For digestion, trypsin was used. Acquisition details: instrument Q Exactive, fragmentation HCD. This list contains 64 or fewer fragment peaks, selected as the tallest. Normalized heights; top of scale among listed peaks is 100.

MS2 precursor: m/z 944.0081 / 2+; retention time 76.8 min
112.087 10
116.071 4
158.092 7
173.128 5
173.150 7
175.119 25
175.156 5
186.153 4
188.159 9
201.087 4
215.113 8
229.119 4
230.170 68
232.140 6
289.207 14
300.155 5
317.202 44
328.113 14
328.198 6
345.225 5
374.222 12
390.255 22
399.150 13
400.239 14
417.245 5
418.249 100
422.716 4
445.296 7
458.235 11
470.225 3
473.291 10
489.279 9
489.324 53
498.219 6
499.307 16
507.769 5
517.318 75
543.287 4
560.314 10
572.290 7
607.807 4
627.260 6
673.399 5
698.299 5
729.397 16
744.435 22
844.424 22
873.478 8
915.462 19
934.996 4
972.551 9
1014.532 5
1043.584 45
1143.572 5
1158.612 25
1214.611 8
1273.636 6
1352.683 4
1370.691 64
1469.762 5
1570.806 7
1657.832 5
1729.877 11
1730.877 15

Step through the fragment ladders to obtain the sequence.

Precursor (2+) at m/z 944.0081: neutral mass 1886.002 Da.

y ions: C-terminus first, starting mass water plus a proton (19.018):
y1 175.119: +156.101 = R
y2 232.140: +57.021 = G
y3 345.225: +113.085 = L/I
y5 489.279: +144.054 = perhaps G + S (order unknown)
y6 560.314: +71.035 = A
y7 673.399: +113.085 = L/I
y8 744.435: +71.036 = A
y9 873.478: +129.043 = E
y10 972.551: +99.073 = V
y11 1043.584: +71.033 = A
y12 1158.612: +115.028 = D
y13 1273.636: +115.024 = D
y14 1370.691: +97.055 = P
y15 1469.762: +99.071 = V
y16 1570.806: +101.044 = T
End of the y ladder to MH+: 316.20 = S with the terminal +229.16

b series, read from the N-terminus, beginning at a proton (1.007):
b1 317.202: +316.195 = S with the terminal +229.16
b2 418.249: +101.047 = T
b3 517.318: +99.069 = V
b5 729.397: +212.079 = perhaps D + P (order unknown)
b6 844.424: +115.027 = D
b7 915.462: +71.038 = A
b8 1014.532: +99.070 = V
b9 1143.572: +129.040 = E
b10 1214.611: +71.039 = A

That gives [+229.1629]-STVPDDAVEALA<gap 144.054>LGR; these steps do not settle the rest. L stands for leucine or isoleucine, which have the same mass.

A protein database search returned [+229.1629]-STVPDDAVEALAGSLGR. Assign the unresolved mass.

Gap 144.054 -> GS (144.053)
The whole peptide comes to 1885.995 Da, against 1886.002 measured.

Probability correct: 99%
Interpreted peaks:
175.119 y1
232.140 y2
345.225 y3
489.279 y5
560.314 y6
673.399 y7
744.435 y8
873.478 y9
972.551 y10
1043.584 y11
1158.612 y12
1273.636 y13
1370.691 y14
1469.762 y15
1570.806 y16
317.202 b1
418.249 b2
517.318 b3
729.397 b5
844.424 b6
915.462 b7
1014.532 b8
1143.572 b9
1214.611 b10
158.092 y1-NH3
215.113 y2-NH3
328.198 y3-NH3
543.287 y6-NH3
1352.683 y14-H2O
400.239 b2-H2O
499.307 b3-H2O
289.207 a1
390.255 a2
489.324 a3
934.996 precursor-H2O++
201.087 int EA
229.119 int VE
300.155 int AVE
328.113 int PDD
399.150 int PDDA
498.219 int PDDAV
627.260 int PDDAVE
112.087 imm. R-NH3
230.170 cleaved tag